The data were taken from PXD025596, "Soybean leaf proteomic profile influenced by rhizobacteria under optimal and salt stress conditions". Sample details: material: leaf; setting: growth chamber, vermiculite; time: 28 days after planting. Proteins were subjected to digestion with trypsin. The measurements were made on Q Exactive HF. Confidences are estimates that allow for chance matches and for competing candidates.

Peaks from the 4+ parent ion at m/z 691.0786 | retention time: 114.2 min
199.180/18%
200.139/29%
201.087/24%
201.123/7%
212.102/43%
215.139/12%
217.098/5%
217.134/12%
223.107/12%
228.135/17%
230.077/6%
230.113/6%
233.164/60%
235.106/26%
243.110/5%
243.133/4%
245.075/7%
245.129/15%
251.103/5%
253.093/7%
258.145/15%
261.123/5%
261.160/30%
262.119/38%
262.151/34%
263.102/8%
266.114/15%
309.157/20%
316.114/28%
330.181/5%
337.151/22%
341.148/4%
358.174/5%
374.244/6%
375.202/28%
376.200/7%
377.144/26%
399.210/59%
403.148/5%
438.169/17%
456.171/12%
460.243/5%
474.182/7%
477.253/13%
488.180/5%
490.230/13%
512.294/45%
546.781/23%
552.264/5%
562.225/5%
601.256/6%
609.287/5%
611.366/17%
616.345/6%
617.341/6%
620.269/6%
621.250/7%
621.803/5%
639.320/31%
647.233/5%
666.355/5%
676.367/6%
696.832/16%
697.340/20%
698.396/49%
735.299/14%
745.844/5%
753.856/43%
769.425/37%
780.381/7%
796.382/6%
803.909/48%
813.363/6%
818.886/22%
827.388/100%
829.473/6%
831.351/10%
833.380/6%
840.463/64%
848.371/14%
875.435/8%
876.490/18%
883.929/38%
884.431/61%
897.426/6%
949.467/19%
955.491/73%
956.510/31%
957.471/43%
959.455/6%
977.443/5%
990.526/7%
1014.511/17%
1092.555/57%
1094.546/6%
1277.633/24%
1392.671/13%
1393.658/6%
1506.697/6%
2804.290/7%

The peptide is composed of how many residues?
Length: 25 residues.

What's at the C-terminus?
R (arginine).

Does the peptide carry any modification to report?
No.

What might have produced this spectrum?
ASAEDFNLFLFNDGQHDAASVLHSR (almost certain, 99%)

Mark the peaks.
827.39 is y(15)++; 955.49 is y(9); 840.46 is y(8); 884.43 is y(16)++ iso1; 233.16 is internal LF-CO; 399.21 is y(3); 1092.56 is y(10); 698.40 is y(6); 512.29 is y(4); 957.47 is y(17)++; 753.86 is y(14)++; 212.10 is b(3)-H2O; 262.12 is internal FN; 883.93 is y(16)++; 769.43 is y(7); 262.15 is y(2); 639.32 is y(12)++; 261.16 is internal LF; 200.14 is internal NL-CO; 375.20 is internal FNL; 316.11 is internal AED; 235.11 is internal DF-CO; 377.14 is internal DFN; 1277.63 is y(12); 201.09 is internal AE; 546.78 is y(10)++; 818.89 is y(15)-NH3++; 228.14 is internal NL; 611.37 is y(5); 696.83 is y(13)++; 245.13 is y(2)-NH3; 258.15 is internal ASV; 735.30 is b(7); 848.37 is b(8); 490.23 is internal DFNL; 1392.67 is y(13); 456.17 is b(5)-H2O; 831.35 is b(8)-NH3; 263.10 is internal DF; 253.09 is internal HD; 474.18 is b(5); 245.08 is internal ED; 621.25 is b(6); 897.43 is y(24)+++; 230.08 is internal ND; 230.11 is b(3); 374.24 is internal LFL; 1506.70 is y(14); 977.44 is b(9)-H2O; 403.15 is internal SAED; 341.15 is b(4)-H2O

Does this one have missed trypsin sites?
Zero missed sites.